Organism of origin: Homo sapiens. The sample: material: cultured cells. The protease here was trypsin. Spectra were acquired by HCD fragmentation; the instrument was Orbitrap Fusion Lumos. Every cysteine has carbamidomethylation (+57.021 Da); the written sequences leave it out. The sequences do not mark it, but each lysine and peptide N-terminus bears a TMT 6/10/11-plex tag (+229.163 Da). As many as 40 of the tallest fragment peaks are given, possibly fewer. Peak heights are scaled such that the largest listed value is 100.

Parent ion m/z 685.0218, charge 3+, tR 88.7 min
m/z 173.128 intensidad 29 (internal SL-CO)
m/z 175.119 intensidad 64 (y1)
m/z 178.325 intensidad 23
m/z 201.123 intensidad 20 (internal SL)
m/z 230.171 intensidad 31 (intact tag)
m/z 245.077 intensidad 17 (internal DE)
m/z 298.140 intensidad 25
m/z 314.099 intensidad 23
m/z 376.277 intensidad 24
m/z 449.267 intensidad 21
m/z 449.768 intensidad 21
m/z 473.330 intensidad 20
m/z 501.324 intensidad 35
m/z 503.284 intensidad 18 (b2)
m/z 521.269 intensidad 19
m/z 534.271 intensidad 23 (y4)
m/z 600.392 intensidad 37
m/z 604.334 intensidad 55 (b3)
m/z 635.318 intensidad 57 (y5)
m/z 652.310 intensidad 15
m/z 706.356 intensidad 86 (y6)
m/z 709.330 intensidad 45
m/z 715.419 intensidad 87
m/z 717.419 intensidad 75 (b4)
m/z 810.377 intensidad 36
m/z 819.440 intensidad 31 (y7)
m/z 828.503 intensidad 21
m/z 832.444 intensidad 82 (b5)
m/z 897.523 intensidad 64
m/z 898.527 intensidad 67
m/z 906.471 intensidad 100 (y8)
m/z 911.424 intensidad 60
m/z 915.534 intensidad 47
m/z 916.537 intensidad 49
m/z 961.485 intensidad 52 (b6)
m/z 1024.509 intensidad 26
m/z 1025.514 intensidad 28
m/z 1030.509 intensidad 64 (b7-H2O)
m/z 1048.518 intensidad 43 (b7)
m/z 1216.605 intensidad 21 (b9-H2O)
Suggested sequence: LCTLDESVSLATMIDR, 99%
Monoisotopic mass: 2052.0434 Da; Mass error: +0.1 ppm; Intensity explained: 52%; Bond coverage: 12 of 15; Source protein: NIF3-like protein 1 (NIF3L1, Q9GZT8); Residues: 253-268; Protein's organism: Homo sapiens; Neutral mass: 2052.044 Da; Residues the ladder does not order: L1-C2, M13-D15
Likely interfering peptide: TGIVDISILTTGMSATSR, charge 3, m/z 684.71; its peaks: b3 501.324, y5 521.269, b4 600.392, y6 652.310, y7 709.330, b5 715.419, y8 810.377, b6 828.503, y9 911.424, b7 915.534, y10 1024.509